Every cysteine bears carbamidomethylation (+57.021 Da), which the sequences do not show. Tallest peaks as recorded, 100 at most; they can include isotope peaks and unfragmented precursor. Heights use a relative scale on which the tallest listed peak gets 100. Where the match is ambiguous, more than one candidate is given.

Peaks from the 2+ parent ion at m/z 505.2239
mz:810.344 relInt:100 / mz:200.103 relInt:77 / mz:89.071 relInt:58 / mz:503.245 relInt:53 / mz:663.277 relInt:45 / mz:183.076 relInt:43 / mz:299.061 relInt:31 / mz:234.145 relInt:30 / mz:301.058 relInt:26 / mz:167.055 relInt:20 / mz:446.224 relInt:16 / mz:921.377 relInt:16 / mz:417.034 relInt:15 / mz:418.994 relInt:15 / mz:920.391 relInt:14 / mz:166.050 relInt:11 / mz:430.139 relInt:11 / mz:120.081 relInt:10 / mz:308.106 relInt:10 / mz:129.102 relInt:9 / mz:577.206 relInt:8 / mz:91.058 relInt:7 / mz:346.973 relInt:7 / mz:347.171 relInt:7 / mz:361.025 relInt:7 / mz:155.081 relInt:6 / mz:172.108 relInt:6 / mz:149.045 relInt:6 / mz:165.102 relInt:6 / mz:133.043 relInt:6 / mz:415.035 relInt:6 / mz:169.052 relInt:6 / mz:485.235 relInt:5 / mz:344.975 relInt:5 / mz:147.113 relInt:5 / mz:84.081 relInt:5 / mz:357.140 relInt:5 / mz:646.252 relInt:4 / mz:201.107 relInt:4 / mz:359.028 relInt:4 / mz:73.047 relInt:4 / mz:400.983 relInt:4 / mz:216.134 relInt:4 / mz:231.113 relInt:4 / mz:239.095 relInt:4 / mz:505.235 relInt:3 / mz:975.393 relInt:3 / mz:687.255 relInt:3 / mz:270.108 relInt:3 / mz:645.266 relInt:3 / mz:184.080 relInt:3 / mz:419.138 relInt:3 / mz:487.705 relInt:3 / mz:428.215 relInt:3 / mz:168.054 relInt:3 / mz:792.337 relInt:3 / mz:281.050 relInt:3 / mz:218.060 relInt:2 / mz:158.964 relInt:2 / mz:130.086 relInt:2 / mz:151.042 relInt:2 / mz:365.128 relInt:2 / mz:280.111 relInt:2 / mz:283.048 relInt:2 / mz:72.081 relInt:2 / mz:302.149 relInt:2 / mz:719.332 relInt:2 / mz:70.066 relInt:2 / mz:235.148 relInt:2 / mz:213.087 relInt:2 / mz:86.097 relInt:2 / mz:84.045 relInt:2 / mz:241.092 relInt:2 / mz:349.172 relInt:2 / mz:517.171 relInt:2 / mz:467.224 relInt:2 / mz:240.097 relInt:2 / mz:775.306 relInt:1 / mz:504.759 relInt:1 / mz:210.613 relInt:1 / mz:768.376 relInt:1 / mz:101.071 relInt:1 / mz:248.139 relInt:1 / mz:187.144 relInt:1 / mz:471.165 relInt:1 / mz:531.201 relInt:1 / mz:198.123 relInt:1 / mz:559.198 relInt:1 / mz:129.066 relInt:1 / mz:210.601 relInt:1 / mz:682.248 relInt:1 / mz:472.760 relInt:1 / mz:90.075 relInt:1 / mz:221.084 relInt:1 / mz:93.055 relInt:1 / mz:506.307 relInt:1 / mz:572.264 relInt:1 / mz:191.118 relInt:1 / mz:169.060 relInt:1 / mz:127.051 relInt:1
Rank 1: AQFCGPDSK - firm, 99%
Modifications: only the fixed ones; Formula: C42H64N12O15S; Monoisotopic mass: 1008.4335 Da; Error: -0.2 ppm; Intensity explained: 62%; From protein: Putative streptogramin lyase (NVIE_003330, A0A060HCR5); Location: 72-80; Order taken from the database: A1-Q2
Annotation: 147.11 -> y1 +K; 234.15 -> y2 +S; 349.17 -> y3 +D; 446.22 -> y4 +P; 503.25 -> y5 +G; 663.28 -> y6 +C; 810.34 -> y7 +F; 200.10 -> b2 +AQ; 347.17 -> b3 +F; 129.10 -> y1-H2O; 130.09 -> y1-NH3; 216.13 -> y2-H2O; 428.22 -> y4-H2O; 485.24 -> y5-H2O; 645.27 -> y6-H2O; 646.25 -> y6-NH3; 792.34 -> y7-H2O; 920.39 -> y8-H2O; 921.38 -> y8-NH3; 183.08 -> b2-NH3; 172.11 -> a2; 155.08 -> GP internal; 213.09 -> PD internal; 218.06 -> CG internal; 270.11 -> GPD internal; 280.11 -> FC-CO internal; 308.11 -> FC internal; 357.14 -> GPDS internal; 365.13 -> FCG internal; 430.14 -> CGPD internal; 70.07 -> immonium P; 84.05 -> immonium Q-NH3; 84.08 -> immonium K-NH3; 101.07 -> immonium Q; 120.08 -> immonium F; 133.04 -> immonium C(cam); 184.08 -> b2-NH3 isotope; 201.11 -> b2 isotope; 235.15 -> y2 isotope

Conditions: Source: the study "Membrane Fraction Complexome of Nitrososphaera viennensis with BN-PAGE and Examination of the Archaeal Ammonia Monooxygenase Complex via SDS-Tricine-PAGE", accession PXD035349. The analysed material came from Nitrososphaera viennensis EN76. Conditions of this sample: strain: EN76; material: membrane fraction; medium: freshwater medium with ammonium chloride and pyruvate; setting: continuous bioreactor culture; extract: n-dodecyl-beta-D-maltoside solubilised membrane proteins, gel bands. Enzyme: trypsin. Acquisition instrument: Q Exactive HF. The software merged each recognised isotope cluster into one peak at charge 1.